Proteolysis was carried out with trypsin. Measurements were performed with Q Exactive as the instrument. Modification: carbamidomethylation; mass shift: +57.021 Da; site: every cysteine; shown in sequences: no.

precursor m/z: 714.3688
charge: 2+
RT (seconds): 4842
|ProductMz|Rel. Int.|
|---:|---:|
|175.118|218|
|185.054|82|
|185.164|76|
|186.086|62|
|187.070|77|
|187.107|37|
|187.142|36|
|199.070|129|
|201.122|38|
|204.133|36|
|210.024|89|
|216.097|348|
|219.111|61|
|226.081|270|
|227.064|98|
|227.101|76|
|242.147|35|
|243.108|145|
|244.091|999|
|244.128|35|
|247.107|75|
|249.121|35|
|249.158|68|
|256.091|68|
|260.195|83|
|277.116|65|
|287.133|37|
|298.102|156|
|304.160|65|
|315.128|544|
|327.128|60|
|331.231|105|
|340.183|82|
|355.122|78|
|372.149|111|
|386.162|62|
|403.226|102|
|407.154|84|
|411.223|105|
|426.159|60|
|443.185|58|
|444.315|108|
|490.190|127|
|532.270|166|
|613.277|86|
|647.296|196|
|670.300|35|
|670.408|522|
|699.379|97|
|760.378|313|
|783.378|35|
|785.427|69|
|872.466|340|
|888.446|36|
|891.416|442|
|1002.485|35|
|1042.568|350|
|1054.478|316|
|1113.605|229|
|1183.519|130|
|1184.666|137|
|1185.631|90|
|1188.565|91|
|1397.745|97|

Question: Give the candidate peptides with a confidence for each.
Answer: NEAAGISDPELALK [0.99]

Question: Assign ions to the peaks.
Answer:
| m/z | ion |
|---|---|
| 260.195 | y2 |
| 331.231 | y3 |
| 444.315 | y4 |
| 670.408 | y6 |
| 785.427 | y7 |
| 872.466 | y8 |
| 1042.568 | y10 |
| 1113.605 | y11 |
| 244.091 | b2 |
| 315.128 | b3 |
| 386.162 | b4 |
| 443.185 | b5 |
| 226.081 | b2-H2O |
| 227.064 | b2-NH3 |
| 298.102 | b3-NH3 |
| 426.159 | b5-NH3 |
| 216.097 | a2 |
| 287.133 | a3 |
| 201.122 | internal IS |
| 227.101 | internal PE |
| 242.147 | internal AGI |
| 340.183 | internal PEL |
| 411.223 | internal PELA |

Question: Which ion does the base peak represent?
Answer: Peak m/z 244.091 -> b2: the first 2 residues (NE), charge 1+.

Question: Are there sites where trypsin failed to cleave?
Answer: There are none.

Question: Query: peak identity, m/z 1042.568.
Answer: Peak m/z 1042.568 -> y10: the last 10 residues (GISDPELALK), charge 1+.